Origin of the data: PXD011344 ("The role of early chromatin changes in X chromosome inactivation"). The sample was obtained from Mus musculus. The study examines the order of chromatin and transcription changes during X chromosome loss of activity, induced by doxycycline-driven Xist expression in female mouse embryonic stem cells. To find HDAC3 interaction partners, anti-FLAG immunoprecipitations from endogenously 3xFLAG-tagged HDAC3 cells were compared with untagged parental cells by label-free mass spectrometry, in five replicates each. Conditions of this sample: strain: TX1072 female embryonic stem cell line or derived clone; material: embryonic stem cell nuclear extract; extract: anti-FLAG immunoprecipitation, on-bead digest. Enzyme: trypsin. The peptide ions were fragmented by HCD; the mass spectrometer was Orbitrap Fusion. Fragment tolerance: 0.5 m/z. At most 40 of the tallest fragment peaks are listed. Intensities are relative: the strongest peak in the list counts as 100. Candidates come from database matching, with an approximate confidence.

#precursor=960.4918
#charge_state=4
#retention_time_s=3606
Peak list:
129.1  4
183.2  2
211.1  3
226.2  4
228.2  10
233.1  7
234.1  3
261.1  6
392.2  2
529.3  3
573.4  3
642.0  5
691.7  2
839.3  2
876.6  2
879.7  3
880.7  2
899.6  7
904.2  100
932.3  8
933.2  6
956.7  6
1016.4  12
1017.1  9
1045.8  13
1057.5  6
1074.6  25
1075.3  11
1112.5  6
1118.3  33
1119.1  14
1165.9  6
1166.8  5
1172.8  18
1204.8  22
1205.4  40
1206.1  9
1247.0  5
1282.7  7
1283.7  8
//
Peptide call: INPYMSSPCHIEMILTEKEQIVPKPEEEVAQKK
How sure: 0.90
Not ruled out: n/a
PTMs: none; Formula: C169H276N42O53S3; Calculated monoisotopic mass: 3837.9355 Da; Precursor error: +0.7 ppm; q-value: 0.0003; Neutral mass: 3837.938 Da; Residues whose order the peaks leave open: I1-N2, P3-Y4, P8-H10, I11-K18, E19-V22, P23-K24, P25-E28, V29-K33
Labelled peaks: 129.1 [y1-H2O]; 211.1 [b2-NH3]; 228.2 [b2]; 529.3 [y9^2]; 573.4 [y5]; 642.0 [y11^2]; 876.6 [y15^2]; 904.2 [y23^3]; 1016.4 [y26^3]; 1057.5 [y9]; 1074.6 [y28^3]; 1118.3 [y29^3]; 1204.8 [y31^3]; 1282.7 [y11]